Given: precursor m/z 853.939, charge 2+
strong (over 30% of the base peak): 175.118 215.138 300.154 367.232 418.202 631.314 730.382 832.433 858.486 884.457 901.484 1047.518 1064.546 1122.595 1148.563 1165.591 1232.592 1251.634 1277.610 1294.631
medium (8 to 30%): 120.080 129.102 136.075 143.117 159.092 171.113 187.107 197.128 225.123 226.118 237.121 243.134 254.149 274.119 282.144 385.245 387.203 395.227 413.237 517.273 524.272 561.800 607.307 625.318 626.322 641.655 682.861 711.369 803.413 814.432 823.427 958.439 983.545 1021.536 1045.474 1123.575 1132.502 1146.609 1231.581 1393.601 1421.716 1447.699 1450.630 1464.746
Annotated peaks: 136.075 [Imm-Y], 143.117 [internal LG-CO], 171.113 [internal LG], 175.118 [y(1)], 215.138 [a(2)], 225.123 [b(2)-H2O], 243.134 [b(2)], 282.144 [b(3)-H2O], 300.154 [b(3)], 385.245 [a(4)], 395.227 [b(4)-H2O], 413.237 [b(4)], 418.202 [y(3)], 517.273 [y(4)], 524.272 [b(5)-H2O], 625.318 [b(6)-H2O], 631.314 [y(5)], 730.382 [y(6)], 884.457 [y(7)-NH3], 901.484 [y(7)], 1047.518 [y(8)-NH3], 1064.546 [y(8)], 1148.563 [y(9)-NH3], 1165.591 [y(9)], 1277.610 [y(10)-NH3], 1294.631 [y(10)], 1447.699 [y(12)-NH3], 1464.746 [y(12)]
Putative IDs:
1. ELGLETYK[+43.0058]VNVNER [0.90]
Modifications: carbamylation on K8
Molecular formula: C73H119N21O26
Monoisotopic mass: 1705.8635 Da
Matched intensity: 59%
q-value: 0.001

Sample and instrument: Origin (species): Canis lupus lupus. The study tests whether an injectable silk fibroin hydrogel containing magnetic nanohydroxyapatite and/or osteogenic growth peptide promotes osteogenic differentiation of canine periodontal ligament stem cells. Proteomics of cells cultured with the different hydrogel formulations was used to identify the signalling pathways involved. Conditions of this sample: material: periodontal ligament stem cells. Cleavage enzyme: trypsin. Recorded on Q Exactive.